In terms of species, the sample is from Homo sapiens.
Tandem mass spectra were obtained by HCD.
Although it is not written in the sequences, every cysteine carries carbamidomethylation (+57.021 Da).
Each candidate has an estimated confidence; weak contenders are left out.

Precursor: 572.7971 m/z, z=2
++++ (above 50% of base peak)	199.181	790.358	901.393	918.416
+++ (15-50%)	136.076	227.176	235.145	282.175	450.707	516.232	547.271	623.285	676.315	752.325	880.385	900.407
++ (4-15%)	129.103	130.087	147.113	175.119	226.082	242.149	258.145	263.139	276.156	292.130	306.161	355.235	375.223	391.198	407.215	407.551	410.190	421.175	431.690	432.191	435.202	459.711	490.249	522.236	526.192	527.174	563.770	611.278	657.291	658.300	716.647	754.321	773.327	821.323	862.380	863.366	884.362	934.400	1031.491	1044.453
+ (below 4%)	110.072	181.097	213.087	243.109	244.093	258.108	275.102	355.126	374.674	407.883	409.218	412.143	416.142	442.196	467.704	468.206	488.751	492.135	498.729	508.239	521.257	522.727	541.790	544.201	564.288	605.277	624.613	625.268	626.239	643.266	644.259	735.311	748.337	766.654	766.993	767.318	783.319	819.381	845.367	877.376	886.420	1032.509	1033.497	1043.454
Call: LIQNEGDVEK [99%]
Modifications: none | Elemental formula: C48H81N13O19 | Monoisotopic mass: 1143.5772 Da | Matched intensity: 51% | Bond coverage: 9 of 9 | Protein match: Sulfotransferase 1C4 (SULT1C4, O75897) | Position in protein: 67-76 | Organism: Homo sapiens | Measured neutral mass: 1143.580 Da
Annotated peaks: {"y1-H2O": 129.103, "y1-NH3": 130.087, "y1": 147.113, "a2": 199.181, "int(NE-H2O)": 226.082, "b2": 227.176, "int(IQ)": 242.149, "int(QN)": 243.109, "int(NE)": 244.093, "y2-H2O": 258.145, "y2": 276.156, "b3": 355.235, "y3": 375.223, "int(NEGD)": 416.142, "y8-H2O²⁺": 450.707, "y8²⁺": 459.711, "y4": 490.249, "y5": 547.271, "parent-NH3²⁺": 564.288, "y6-H2O": 658.300, "y6": 676.315, "y7-NH3": 773.327, "y7": 790.358, "y8-H2O": 900.407, "y8-NH3": 901.393, "y8": 918.416, "y9": 1031.491}